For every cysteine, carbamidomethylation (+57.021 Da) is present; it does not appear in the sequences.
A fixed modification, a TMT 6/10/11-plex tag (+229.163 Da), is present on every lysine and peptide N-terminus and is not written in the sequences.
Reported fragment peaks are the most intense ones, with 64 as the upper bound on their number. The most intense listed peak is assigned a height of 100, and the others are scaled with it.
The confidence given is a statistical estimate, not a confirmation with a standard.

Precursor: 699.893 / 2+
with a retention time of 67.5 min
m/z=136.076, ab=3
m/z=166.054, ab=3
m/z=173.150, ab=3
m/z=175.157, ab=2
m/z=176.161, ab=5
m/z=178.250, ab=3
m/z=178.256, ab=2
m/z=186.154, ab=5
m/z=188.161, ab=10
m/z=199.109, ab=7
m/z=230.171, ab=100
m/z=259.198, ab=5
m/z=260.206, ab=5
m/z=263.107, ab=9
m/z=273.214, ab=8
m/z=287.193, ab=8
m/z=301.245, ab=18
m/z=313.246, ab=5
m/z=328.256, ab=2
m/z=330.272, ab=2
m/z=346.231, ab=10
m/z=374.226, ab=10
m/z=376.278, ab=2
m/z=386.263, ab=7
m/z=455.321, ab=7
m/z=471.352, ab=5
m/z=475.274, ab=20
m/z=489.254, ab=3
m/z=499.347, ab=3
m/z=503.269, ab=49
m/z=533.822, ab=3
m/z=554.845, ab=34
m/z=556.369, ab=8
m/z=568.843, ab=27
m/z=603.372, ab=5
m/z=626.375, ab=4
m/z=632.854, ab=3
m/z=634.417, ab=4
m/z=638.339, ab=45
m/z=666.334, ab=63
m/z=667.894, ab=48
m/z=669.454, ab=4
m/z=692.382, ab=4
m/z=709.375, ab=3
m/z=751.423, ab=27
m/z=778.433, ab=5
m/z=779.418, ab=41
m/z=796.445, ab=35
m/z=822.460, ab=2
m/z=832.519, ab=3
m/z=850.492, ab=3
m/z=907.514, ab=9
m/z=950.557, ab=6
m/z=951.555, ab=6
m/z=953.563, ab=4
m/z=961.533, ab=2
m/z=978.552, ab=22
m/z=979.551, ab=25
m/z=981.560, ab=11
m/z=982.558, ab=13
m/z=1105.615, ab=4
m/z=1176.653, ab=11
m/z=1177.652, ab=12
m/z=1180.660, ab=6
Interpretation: GSEYLKPM[Oxidation]
How sure: moderate, 80%
Alternatives: GSEYLKP[Oxidation]M - very low, 20%
Protein's organism: Desulfitobacterium hafniense
Interpreted peaks for the leading candidate: imm(Y) at 136.076; y1 at 166.054; y2-CH4SO at 199.109; tag ion at 230.171; a1 at 259.198; y2 at 263.107; b1 at 287.193; a2 at 346.231; b2 at 374.226; a3 at 475.274; b3 at 503.269; y3-CH4SO at 556.369; b6 2+ at 568.843; int YLK at 634.417; a4 at 638.339; b4 at 666.334; precursor-CH4SO 2+ at 667.894; y4-CH4SO at 669.454; a5 at 751.423; b5 at 779.418; y5-CH4SO at 832.519

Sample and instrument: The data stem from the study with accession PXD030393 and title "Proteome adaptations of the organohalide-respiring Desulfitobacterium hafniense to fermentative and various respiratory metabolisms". The analysed material came from Desulfitobacterium hafniense DCB-2. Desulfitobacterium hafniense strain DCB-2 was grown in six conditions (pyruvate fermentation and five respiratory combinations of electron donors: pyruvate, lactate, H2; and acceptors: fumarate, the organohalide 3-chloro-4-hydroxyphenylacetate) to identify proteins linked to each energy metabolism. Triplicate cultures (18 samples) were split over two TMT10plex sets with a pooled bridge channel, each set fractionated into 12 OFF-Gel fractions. Sample details: strain: DCB-2; material: cells; extract: OFF-Gel peptide fraction; fraction: 07. Proteolysis: trypsin. Fragment spectra were generated by HCD and measured on Orbitrap Fusion Lumos.